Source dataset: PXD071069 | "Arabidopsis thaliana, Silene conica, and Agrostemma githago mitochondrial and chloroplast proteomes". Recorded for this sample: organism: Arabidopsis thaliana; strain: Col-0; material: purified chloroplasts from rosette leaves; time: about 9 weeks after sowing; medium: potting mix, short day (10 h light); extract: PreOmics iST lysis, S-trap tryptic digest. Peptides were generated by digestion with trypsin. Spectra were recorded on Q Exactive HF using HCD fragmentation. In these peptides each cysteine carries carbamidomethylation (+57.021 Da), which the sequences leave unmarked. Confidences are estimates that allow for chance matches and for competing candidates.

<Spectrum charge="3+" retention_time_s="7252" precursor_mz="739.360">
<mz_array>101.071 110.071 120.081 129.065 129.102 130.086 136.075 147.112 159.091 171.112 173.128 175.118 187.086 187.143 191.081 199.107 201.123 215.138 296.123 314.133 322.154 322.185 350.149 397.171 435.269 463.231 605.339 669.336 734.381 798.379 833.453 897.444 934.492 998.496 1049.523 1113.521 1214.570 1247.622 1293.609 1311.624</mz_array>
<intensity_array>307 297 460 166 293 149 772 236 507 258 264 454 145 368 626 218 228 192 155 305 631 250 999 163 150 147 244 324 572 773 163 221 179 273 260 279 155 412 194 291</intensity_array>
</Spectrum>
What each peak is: {"101.071": "imm(Q)", "120.081": "imm(F)", "129.065": "internal GA", "136.075": "imm(Y)", "159.091": "imm(W)", "171.112": "internal PT-CO", "173.128": "internal LS-CO", "175.118": "y1+", "199.107": "internal PT", "201.123": "internal LS", "296.123": "internal PTD-H2O", "314.133": "internal PTD", "322.154": "a2+", "322.185": "y2+", "350.149": "b2+", "435.269": "y3+", "463.231": "b3+", "605.339": "y5-CH4SO+", "669.336": "y5+", "734.381": "y6-CH4SO+", "798.379": "y6+", "833.453": "y7-CH4SO+", "897.444": "y7+", "934.492": "y8-CH4SO+", "998.496": "y8+", "1049.523": "y9-CH4SO+", "1113.521": "y9+", "1214.570": "y10+", "1247.622": "y11-CH4SO+", "1293.609": "y11-H2O+", "1311.624": "y11+"}
Putative peptide: YWLSVGAQPTDTVESM(+15.99)LFR, very strong
PTMs: oxidation on M16; Formula: C100H150N24O31S; Intensity explained: 81%; Observed mass: 2215.058 Da; Residues the ladder does not order: Y1-W2, S4-Q8, S15-M16